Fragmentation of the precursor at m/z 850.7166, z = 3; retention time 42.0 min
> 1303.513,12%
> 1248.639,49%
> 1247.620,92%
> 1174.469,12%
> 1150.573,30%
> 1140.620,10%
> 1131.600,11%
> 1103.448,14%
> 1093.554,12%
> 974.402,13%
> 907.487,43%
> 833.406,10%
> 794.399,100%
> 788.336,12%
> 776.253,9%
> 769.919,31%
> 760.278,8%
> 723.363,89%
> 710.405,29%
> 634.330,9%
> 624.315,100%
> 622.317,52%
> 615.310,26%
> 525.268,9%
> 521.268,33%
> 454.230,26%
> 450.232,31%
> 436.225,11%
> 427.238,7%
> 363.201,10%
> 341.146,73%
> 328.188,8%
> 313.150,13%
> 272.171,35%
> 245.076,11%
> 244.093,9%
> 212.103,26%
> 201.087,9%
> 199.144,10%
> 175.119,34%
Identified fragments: 175.12 y1 +R; 363.20 y3 +TS; 450.23 y4 +S; 521.27 y5 +A; 622.32 y6 +T; 723.36 y7 +T; 794.40 y8 +A; 907.49 y9 +L; 1093.55 y11 +GE; 1150.57 y12 +G; 1247.62 y13 +P; 624.32 y13^2+; 199.14 b2 +VV; 328.19 b3 +E; 788.34 b7; 974.40 b9 +AD; 1103.45 b10 +E; 1174.47 b11 +A; 1303.51 b12 +E; 615.31 y13-18^2+; 201.09 internal-EA; 212.10 internal-PGG; 244.09 internal-GGE; 245.08 internal-DE; 341.15 internal-EPGG; 454.23 internal-PGGEL; 525.27 internal-PGGELA
Ranking:
#1 VVESDEEADEAEPGGELATTASTSR: firm, 99%
Elemental formula: C102H164N28O48; Monoisotopic mass: 2549.1253 Da; Error: +1.1 ppm; Explained intensity: 79%; Cleavages seen: 17 of 24; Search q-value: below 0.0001; Source protein: RNA polymerase sigma factor RpoD (rpoD, A1B9E4); Protein positions: 72-96; Organism: Paracoccus denitrificans; Precursor neutral mass: 2549.128 Da

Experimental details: organism=Paracoccus denitrificans PD1222. Conditions of this sample: strain: PD1222; material: cells; time: mid-exponential phase; extract: SDS lysate, tryptic peptides (SP3). For digestion, trypsin was used. Tandem mass spectra were obtained on Q Exactive.